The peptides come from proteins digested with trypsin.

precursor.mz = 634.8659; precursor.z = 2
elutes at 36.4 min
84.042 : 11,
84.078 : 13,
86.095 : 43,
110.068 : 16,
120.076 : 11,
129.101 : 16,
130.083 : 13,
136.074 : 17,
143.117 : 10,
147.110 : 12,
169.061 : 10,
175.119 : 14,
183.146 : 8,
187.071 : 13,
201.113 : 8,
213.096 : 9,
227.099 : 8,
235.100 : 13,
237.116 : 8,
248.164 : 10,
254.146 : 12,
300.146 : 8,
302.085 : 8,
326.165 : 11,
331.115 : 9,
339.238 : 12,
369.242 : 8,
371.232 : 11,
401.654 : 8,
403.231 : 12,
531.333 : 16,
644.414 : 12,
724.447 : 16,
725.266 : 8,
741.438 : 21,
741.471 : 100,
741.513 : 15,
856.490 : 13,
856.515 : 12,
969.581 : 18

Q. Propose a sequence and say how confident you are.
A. EGIIDPLKVER
Probability: 0.99

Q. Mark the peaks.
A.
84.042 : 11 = Imm-E-H2O,
84.078 : 13 = Imm-K-NH3,
86.095 : 43 = Imm-L/I,
110.068 : 16 = ?,
120.076 : 11 = ?,
129.101 : 16 = ?,
130.083 : 13 = ?,
136.074 : 17 = ?,
143.117 : 10 = ?,
147.110 : 12 = ?,
169.061 : 10 = b2-H2O,
175.119 : 14 = y1,
183.146 : 8 = ?,
187.071 : 13 = b2,
201.113 : 8 = ?,
213.096 : 9 = ?,
227.099 : 8 = ?,
235.100 : 13 = ?,
237.116 : 8 = ?,
248.164 : 10 = ?,
254.146 : 12 = ?,
300.146 : 8 = b3,
302.085 : 8 = ?,
326.165 : 11 = ?,
331.115 : 9 = ?,
339.238 : 12 = internal PLK,
369.242 : 8 = ?,
371.232 : 11 = y6^2+,
401.654 : 8 = ?,
403.231 : 12 = y3,
531.333 : 16 = y4,
644.414 : 12 = y5,
724.447 : 16 = y6-NH3,
725.266 : 8 = ?,
741.438 : 21 = ?,
741.471 : 100 = y6,
741.513 : 15 = ?,
856.490 : 13 = y7,
856.515 : 12 = ?,
969.581 : 18 = y8

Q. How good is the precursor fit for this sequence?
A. Calculated m/z 634.8641 implies an error of +2.9 ppm.

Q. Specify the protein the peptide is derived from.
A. Chaperonin GroEL (groEL, P42383, Helicobacter pylori), residues 488 to 498.

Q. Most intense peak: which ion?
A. Ion: y6. m/z: 741.471. Corresponds to the last 6 residues (PLKVER), charge 1+.